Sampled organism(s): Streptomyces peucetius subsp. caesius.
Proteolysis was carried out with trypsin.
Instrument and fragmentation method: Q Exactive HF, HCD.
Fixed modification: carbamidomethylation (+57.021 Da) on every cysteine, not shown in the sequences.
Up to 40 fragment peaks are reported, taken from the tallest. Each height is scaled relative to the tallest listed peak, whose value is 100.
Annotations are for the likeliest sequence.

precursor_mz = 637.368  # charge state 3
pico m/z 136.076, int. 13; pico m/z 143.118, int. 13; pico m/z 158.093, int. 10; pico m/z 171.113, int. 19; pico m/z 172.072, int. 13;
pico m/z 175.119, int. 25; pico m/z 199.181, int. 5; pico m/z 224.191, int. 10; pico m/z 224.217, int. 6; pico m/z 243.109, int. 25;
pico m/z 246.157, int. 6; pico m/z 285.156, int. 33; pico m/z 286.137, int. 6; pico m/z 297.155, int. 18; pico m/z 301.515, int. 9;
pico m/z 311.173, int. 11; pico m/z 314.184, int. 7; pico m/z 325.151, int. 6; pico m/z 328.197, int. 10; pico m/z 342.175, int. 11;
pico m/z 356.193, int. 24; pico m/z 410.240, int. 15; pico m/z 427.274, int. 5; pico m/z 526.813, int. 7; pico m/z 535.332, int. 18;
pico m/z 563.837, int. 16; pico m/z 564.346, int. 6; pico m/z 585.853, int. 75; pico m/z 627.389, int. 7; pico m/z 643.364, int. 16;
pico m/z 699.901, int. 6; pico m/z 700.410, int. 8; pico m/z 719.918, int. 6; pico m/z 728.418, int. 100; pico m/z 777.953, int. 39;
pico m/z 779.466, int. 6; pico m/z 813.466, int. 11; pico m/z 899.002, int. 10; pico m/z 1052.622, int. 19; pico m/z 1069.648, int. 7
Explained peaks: 175.119 = y1+; 1069.648 = y10+; 535.332 = y10++; 585.853 = y11++; 643.364 = y12++; 699.901 = y13++; 728.418 = y14++; 777.953 = y15++; 813.466 = y16++; 899.002 = y18++; 171.113 = b2+; 285.156 = b3+; 356.193 = b4+; 158.093 = y1-NH3+; 427.274 = y3-NH3+; 627.389 = y5-NH3+; 1052.622 = y10-NH3+; 526.813 = y10-NH3++; 143.118 = a2+; 328.197 = a4+; 172.072 = internal GN; 243.109 = internal GNA; 342.175 = internal GNAV
Leading candidate: IGNAVGLDTPASAVSLLRR
Estimated confidence: high
Mods: none | Chemical formula: C82H144N26O26 | Theoretical neutral mass: 1909.0745 Da | Explained intensity: 77% | Bonds covered: 10 of 18 | Protein match: Cobaltochelatase subunit CobN (cobN, A0ABY6I545) | Location: 361-379